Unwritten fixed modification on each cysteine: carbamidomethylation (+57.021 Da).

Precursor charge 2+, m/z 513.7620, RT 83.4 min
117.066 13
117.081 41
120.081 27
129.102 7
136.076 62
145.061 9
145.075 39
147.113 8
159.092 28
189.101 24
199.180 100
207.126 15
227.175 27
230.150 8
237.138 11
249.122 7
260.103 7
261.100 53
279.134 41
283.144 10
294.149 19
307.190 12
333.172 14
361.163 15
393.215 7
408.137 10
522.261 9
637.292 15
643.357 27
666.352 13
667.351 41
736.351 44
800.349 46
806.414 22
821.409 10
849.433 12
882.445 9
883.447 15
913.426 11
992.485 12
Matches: {"ILYDEVM(ox)K": "99%"}
Formula: C46H75N9O15S
Calculated monoisotopic mass: 1025.5103 Da
Precursor mass error: -0.9 ppm
Observed mass: 1025.509 Da
Cleavage: one end was not made by the enzyme
Order not fixed by the main ion series: none
What each peak is:
117.066 13 ?
117.081 41 ?
120.081 27 ?
129.102 7 y1-H2O
136.076 62 imm Y
145.061 9 ?
145.075 39 ?
147.113 8 y1
159.092 28 ?
189.101 24 ?
199.180 100 a2
207.126 15 ?
227.175 27 b2
230.150 8 y2-CH4SO
237.138 11 ?
249.122 7 ?
260.103 7 ?
261.100 53 ?
279.134 41 ?
283.144 10 ?
294.149 19 y2
307.190 12 ?
333.172 14 ?
361.163 15 ?
393.215 7 y3
408.137 10 int(YDE)
522.261 9 y4
637.292 15 y5
643.357 27 ?
666.352 13 ?
667.351 41 ?
736.351 44 y6-CH4SO
800.349 46 y6
806.414 22 ?
821.409 10 ?
849.433 12 y7-CH4SO
882.445 9 ?
883.447 15 ?
913.426 11 y7
992.485 12 ?

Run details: The analysed material came from Physcomitrium patens. Sample conditions: material: protonema; treatment: high light; time: 1 h; mixed genotypes: wild type background (plastid roGFP2 sensor line) and gr1 knockout. Enzyme: trypsin. Precursors were fragmented using HCD; instrument: Q Exactive.